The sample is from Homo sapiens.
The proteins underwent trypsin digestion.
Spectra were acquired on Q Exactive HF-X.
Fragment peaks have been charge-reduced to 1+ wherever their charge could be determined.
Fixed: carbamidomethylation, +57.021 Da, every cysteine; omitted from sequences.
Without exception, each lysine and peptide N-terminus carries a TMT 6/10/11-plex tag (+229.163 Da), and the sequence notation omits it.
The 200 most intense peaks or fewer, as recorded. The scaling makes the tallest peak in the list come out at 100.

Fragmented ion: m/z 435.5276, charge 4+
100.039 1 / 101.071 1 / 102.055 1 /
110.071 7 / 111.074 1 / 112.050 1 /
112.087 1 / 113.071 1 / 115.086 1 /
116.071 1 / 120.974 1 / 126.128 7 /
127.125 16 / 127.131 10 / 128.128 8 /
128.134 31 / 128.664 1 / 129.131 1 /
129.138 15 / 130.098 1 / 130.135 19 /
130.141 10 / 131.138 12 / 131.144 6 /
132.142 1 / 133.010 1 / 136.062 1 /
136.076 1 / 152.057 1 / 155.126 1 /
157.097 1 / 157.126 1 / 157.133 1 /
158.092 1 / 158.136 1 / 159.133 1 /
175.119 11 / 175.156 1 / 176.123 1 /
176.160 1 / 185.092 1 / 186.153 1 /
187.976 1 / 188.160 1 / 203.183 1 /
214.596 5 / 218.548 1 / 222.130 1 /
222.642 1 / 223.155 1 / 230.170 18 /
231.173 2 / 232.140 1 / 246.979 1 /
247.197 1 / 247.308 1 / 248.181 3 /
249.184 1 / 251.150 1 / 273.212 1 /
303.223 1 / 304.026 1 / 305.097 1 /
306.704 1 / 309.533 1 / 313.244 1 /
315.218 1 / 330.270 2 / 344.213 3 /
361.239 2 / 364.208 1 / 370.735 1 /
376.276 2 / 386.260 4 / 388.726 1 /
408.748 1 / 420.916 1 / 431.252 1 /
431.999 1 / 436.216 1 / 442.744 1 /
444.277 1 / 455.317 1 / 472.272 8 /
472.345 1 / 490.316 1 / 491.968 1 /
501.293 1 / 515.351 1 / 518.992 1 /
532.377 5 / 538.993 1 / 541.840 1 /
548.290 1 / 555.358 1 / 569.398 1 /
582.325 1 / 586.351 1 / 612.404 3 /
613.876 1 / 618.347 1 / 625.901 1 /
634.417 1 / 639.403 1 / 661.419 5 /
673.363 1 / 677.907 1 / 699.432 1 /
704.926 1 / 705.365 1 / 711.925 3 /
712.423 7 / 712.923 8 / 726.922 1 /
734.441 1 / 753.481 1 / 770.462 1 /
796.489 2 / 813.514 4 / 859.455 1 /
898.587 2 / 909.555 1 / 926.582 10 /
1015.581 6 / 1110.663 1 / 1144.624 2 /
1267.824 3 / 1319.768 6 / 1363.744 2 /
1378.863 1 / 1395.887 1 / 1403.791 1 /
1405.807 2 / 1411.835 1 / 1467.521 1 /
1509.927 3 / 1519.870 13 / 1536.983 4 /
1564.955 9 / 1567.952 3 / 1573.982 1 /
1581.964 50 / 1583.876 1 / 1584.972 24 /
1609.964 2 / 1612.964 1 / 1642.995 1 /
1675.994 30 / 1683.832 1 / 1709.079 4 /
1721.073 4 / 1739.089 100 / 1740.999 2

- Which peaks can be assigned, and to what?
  [(101.071, "Imm-Q"), (112.087, "Imm-R-NH3"), (126.128, "reporter"), (127.125, "reporter"), (127.131, "reporter"), (128.128, "reporter"), (128.134, "reporter"), (129.131, "reporter"), (129.138, "reporter"), (130.135, "reporter"), (130.141, "reporter"), (131.138, "reporter"), (131.144, "reporter"), (132.142, "reporter isotope"), (158.092, "y1-NH3"), (175.119, "y1"), (176.123, "y1 isotope"), (230.170, "intact tag"), (231.173, "intact tag isotope"), (306.704, "y3-NH3++"), (315.218, "y3++"), (344.213, "b1"), (444.277, "a2"), (472.272, "b2"), (515.351, "y2-NH3"), (532.377, "y2"), (612.404, "y3-NH3"), (625.901, "y7-NH3++"), (634.417, "y7++"), (699.432, "y4-NH3"), (796.489, "y5-NH3"), (813.514, "y5"), (898.587, "a4"), (909.555, "b4-NH3"), (926.582, "b4"), (1110.663, "b6"), (1267.824, "y7"), (1378.863, "y8-NH3"), (1395.887, "y8"), (1739.089, "prec")]

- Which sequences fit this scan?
  1. NQPKPSPKR 99%

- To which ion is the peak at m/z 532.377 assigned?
  Ion y2 is the peak at m/z 532.377: the last 2 residues (KR), charge 1+.

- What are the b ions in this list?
  b1, b2, b4 and b6.

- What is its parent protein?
  Alpha-2-macroglobulin receptor-associated protein (LRPAP1, P30533), residues 40 to 48.